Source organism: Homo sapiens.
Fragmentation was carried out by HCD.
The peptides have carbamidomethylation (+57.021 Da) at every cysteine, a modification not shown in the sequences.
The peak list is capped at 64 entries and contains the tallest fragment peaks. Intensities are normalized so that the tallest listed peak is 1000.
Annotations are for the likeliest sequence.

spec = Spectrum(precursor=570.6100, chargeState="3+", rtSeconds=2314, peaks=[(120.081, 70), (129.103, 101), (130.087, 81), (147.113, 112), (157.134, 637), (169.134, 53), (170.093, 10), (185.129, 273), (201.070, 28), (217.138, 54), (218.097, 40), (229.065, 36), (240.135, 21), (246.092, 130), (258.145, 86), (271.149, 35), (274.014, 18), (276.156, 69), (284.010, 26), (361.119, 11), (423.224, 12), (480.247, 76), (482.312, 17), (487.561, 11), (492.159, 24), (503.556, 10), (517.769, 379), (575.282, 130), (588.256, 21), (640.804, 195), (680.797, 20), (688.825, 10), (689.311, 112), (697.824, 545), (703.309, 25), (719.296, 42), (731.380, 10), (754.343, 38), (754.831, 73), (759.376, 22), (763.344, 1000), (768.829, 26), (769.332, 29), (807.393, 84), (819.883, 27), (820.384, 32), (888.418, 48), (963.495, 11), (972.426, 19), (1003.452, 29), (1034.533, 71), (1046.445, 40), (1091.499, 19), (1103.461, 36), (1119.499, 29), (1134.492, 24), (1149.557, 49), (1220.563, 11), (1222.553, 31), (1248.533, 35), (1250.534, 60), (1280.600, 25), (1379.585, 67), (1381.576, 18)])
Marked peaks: 120.08 -> Imm-F | 129.10 -> y1-H2O | 130.09 -> y1-NH3 | 147.11 -> y1 | 157.13 -> a2 | 185.13 -> b2 | 218.10 -> internal-MN-CO | 246.09 -> internal-MN | 258.15 -> y2-H2O | 276.16 -> y2 | 361.12 -> internal-NMD | 423.22 -> y3 | 480.25 -> y4 | 492.16 -> internal-MNMD | 517.77 -> y9++ | 575.28 -> y10++ | 640.80 -> y11++ | 688.83 -> y12-H2O++ | 689.31 -> y12-NH3++ | 697.82 -> y12++ | 754.34 -> y13-H2O++ | 754.83 -> y13-NH3++ | 763.34 -> y13++ | 807.39 -> y7 | 819.88 -> y14++ | 820.38 -> y14++ M+1 | 963.50 -> y8 | 1034.53 -> y9 | 1149.56 -> y10 | 1280.60 -> y11
Suggested sequence: ALMNMDARPTEGFEK - 0.90
Mods: none
Molecular formula: C72H116N20O24S2
Calculated monoisotopic mass: 1708.7913 Da
Explained intensity: 82%
Bonds covered: 12 of 14
Neutral mass: 1708.808 Da